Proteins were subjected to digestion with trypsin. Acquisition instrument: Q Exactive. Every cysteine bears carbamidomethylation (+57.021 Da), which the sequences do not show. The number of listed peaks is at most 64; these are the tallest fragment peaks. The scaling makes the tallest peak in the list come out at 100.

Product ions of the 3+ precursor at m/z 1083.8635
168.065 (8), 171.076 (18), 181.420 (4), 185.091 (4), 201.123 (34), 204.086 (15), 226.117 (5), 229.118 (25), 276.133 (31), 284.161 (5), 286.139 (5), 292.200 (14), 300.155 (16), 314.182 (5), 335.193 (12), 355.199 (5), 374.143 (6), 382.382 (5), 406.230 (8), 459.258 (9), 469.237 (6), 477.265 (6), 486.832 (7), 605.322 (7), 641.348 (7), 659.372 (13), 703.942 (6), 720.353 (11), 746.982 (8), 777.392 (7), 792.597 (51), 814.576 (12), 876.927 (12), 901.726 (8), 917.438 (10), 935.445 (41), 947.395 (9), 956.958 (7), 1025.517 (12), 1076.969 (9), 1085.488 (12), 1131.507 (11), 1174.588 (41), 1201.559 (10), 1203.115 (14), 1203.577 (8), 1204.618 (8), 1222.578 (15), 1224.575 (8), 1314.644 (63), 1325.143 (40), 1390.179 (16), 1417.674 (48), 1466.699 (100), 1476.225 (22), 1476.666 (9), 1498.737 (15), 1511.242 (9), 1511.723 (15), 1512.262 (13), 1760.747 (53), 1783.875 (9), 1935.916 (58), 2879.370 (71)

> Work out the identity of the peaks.
int. PS 185.09 | a2 201.12 | b2 229.12 | int. SPT 286.14 | b3 300.16 | y3 335.19 | y4 406.23 | y5-H2O 459.26 | y5 477.27 | y6 605.32 | y7 720.35 | y9-H2O 917.44 | y9 935.45 | b11 1201.56 | y23++ 1203.12 | y12 1222.58 | b12 1314.64 | y25++ 1325.14 | y14 1466.70 | b14 1498.74 | y29++ 1511.24 | b17 1783.88 | y19 1935.92 | y27 2879.37

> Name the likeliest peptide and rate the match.
  EVAATEEDVTRLPSPTSPFSSLSQDQAATSK, 0.98

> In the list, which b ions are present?
b2, b3, b11, b12, b14 and b17.

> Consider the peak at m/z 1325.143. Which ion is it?
m/z 1325.143 is y25++: the last 25 residues (EDVTRLPSPTSPFSSLSQDQAATSK), charge 2+.

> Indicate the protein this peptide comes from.
LIM domain only protein 7 (LMO7, Q8WWI1), residues 975 to 1005.